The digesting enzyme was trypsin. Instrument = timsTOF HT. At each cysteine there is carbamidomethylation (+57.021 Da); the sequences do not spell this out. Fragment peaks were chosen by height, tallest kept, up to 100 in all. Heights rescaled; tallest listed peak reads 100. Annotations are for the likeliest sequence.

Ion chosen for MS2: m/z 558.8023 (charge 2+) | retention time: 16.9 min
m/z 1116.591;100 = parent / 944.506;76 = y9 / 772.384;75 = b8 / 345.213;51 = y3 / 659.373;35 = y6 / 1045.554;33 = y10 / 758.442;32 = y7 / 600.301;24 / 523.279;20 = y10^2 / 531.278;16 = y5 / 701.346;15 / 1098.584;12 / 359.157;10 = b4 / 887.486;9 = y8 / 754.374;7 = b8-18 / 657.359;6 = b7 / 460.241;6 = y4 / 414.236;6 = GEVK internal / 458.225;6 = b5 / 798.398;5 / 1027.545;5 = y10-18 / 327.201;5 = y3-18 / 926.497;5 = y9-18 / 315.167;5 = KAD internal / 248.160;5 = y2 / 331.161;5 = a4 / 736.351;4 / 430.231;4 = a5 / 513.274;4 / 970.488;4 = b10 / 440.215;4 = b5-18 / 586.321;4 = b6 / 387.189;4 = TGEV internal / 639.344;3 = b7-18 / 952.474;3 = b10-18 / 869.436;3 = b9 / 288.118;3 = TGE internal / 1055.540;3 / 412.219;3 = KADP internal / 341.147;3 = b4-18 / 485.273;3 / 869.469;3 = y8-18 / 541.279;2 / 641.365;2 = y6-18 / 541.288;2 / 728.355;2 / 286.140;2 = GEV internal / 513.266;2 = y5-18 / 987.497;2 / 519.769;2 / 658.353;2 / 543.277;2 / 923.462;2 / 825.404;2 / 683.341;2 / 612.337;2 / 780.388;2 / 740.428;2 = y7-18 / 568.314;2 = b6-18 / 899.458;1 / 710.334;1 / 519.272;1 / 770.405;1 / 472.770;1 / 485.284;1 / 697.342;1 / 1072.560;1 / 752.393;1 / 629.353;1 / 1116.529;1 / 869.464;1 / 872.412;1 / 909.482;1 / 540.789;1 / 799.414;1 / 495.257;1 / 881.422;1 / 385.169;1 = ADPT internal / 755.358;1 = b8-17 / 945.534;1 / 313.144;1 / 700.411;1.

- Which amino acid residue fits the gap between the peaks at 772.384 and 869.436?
  The spacing comes out at 97.052. That corresponds to proline (P), residue mass 97.053.

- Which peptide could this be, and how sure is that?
  1) ATGEVKADPTK (prob. 99%)